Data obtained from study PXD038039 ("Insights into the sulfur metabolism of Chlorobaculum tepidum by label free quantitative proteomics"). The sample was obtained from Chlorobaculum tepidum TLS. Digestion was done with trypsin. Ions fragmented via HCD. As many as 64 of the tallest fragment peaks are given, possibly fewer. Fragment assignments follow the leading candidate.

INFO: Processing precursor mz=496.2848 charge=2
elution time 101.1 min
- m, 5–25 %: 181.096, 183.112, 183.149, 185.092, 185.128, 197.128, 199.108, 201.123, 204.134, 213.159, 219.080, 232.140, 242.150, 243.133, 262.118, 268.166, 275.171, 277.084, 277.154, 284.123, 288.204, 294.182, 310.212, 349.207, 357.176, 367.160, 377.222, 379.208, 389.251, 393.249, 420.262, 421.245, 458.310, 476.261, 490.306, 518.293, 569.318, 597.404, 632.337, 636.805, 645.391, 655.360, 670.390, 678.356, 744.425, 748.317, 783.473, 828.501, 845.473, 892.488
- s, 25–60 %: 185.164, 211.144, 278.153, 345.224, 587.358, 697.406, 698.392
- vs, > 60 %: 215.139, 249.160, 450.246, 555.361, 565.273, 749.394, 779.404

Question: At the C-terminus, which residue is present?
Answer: K (lysine).

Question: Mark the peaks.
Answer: 249.16 (a(2)); 277.15 (b(2)); 278.15 (y(2)); 294.18 (y(5)^2); 310.21 (PLV internal); 377.22 (y(3)); 490.31 (y(4)); 587.36 (y(5)); 698.39 (y(6)-NH3); 828.50 (y(7))

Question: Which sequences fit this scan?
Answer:
  YLQPLVMK [firm]
Probably mixed in: LAM[+15.9949]EDKLDPIIGR, 3+, precursor 496.27. Ions: 185.13 (b(2)); 232.14 (y(2)); 345.22 (y(3)); 458.31 (y(4)); 555.36 (y(5)); 670.39 (y(6)); 783.47 (y(7))